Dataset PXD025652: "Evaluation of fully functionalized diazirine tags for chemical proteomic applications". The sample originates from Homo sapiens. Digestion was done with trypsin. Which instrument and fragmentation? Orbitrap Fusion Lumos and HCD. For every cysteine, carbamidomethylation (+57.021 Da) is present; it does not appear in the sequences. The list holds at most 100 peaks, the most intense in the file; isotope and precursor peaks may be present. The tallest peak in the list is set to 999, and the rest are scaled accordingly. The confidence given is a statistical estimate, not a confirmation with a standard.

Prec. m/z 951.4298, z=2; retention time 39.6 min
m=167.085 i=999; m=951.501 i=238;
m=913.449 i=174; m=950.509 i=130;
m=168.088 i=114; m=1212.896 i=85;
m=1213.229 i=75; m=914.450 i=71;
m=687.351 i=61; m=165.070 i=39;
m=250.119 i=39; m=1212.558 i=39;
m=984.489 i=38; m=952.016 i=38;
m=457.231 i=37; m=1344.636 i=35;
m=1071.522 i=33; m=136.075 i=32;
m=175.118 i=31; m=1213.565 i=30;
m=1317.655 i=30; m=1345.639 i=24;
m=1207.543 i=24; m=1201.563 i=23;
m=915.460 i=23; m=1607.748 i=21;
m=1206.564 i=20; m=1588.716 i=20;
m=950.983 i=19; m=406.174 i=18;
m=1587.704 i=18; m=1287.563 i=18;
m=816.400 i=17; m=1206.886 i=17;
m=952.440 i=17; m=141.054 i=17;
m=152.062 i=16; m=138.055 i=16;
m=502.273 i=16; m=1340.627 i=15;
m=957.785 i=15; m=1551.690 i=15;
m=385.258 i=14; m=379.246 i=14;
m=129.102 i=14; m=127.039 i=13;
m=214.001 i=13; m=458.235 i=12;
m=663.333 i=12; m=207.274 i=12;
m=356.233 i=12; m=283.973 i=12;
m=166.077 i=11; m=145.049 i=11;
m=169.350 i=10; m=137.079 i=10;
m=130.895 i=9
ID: GEKNEGSESAPEGQAQQR (confidence 0.99)
Calculated monoisotopic mass: 1900.8511 Da | Precursor mass error: -3.2 ppm | Matched intensity: 19% | Backbone bonds with an ion: 9 of 17 | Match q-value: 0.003
Fragment annotation: 175.12 y1, 502.27 y4, 687.35 y6, 816.40 y7, 913.45 y8, 914.45 y8 13C, 915.46 y8 13C2, 984.49 y9, 1071.52 y10, 1344.64 y13, 1345.64 y13 13C, 1587.70 y15, 1588.72 y15 13C